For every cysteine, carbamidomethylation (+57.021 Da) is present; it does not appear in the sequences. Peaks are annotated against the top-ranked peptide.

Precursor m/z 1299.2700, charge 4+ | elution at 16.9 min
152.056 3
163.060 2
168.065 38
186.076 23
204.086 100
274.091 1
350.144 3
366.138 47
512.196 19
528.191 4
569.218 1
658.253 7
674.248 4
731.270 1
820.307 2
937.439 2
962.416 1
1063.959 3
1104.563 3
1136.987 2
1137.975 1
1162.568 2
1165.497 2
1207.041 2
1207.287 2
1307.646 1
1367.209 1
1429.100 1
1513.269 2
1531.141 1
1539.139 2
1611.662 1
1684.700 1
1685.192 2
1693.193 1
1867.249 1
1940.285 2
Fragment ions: none made
Suggested sequence: unassigned
Observed mass: 5193.051 Da

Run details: Proteolysis: trypsin. Tandem mass spectra were obtained by HCD.